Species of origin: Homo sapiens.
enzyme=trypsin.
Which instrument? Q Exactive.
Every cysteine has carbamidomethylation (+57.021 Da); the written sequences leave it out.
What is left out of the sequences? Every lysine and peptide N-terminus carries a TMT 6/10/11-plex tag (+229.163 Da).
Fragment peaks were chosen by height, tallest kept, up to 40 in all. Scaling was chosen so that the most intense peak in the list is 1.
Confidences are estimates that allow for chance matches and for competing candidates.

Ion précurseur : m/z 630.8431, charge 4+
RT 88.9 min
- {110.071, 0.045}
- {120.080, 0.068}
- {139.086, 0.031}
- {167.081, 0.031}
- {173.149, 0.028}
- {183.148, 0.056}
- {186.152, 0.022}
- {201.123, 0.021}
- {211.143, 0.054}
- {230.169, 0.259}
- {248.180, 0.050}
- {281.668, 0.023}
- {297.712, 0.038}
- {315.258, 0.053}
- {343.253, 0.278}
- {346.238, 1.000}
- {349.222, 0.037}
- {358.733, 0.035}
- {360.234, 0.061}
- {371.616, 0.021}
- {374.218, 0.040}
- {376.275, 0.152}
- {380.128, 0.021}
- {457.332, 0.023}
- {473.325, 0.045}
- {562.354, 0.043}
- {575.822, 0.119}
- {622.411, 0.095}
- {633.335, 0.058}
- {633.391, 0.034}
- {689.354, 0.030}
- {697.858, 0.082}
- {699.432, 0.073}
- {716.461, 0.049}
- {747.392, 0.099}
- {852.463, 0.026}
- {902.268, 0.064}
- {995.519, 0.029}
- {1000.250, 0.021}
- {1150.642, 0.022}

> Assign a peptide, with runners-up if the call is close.
LPLS[Phospho]PPLVEDSAFEPSRK
Confidence: 99%

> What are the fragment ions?
b1	343.25
intact tag	230.17
y1	376.28
y8(2+)	575.82
y11(2+)	747.39
b4-98	622.41
y10(2+)	697.86
y4-17	699.43
immonium F	120.08
y9(2+)	633.34
a1	315.26
y4	716.46
y4(2+)	358.73
y13(2+)	852.46
y8	1150.64

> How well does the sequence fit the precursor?
The error is -0.4 ppm relative to the theoretical m/z of 630.8433.

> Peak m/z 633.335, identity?
That's y9(2+) at m/z 633.335, in other words the last 9 residues (DSAFEPSRK), charge 2+.